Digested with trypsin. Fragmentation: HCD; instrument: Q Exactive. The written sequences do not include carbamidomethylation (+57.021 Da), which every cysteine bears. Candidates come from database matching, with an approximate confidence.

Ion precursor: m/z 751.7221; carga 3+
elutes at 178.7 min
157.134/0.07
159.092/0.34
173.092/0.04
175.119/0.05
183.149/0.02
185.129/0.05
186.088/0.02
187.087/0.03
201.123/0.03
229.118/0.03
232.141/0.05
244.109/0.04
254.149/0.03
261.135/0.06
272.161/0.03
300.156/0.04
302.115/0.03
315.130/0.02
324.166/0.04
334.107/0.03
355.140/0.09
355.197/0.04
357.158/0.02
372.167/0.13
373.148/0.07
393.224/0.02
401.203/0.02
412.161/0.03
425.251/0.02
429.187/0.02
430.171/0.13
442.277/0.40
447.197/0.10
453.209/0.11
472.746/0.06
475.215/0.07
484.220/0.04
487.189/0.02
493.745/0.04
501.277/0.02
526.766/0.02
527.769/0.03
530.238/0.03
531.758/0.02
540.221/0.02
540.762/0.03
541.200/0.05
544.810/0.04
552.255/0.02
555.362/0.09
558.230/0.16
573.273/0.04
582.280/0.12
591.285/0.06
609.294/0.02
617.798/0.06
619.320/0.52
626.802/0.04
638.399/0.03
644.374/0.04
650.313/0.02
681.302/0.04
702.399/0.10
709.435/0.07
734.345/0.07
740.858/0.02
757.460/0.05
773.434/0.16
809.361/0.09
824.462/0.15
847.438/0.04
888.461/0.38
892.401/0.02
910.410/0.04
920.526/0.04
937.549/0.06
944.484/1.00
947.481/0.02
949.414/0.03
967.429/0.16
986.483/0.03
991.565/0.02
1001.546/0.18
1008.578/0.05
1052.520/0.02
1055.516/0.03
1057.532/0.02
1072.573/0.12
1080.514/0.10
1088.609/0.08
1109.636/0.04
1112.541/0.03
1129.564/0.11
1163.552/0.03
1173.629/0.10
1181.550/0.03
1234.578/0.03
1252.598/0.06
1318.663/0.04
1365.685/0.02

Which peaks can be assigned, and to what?
175.12 -> y1; 232.14 -> y2; 254.15 -> int TGI-H2O; 272.16 -> int TGI; 300.16 -> int AID; 324.17 -> b3; 334.11 -> int DAM[Oxidation]; 357.16 -> int PMQ; 401.20 -> int TAID; 425.25 -> y4-NH3; 442.28 -> y4; 447.20 -> b8-NH3^2; 453.21 -> b4; 475.22 -> b9-H2O^2; 484.22 -> b9^2; 501.28 -> y9^2; 531.76 -> b10-H2O^2; 540.76 -> b10^2; 555.36 -> y5; 582.28 -> b11-H2O^2; 591.29 -> b11^2; 617.80 -> b12-H2O^2; 626.80 -> b12^2; 638.40 -> y6-CH4SO; 681.30 -> b6; 702.40 -> y6; 709.44 -> y7-CH4SO; 740.86 -> b14^2; 773.43 -> y7; 809.36 -> b7; 824.46 -> y8-CH4SO; 888.46 -> y8; 892.40 -> b8-H2O; 910.41 -> b8; 937.55 -> y9-CH4SO; 949.41 -> b9-H2O; 967.43 -> b9; 1001.55 -> y9; 1008.58 -> y10-CH4SO; 1052.52 -> a10; 1072.57 -> y10; 1080.51 -> b10; 1109.64 -> y11-CH4SO; 1163.55 -> b11-H2O; 1173.63 -> y11; 1234.58 -> b12-H2O; 1252.60 -> b12; 1365.69 -> b13

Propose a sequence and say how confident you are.
SVHEPMQTGITAIDAM[Oxidation]IPIGR [confident, 99%]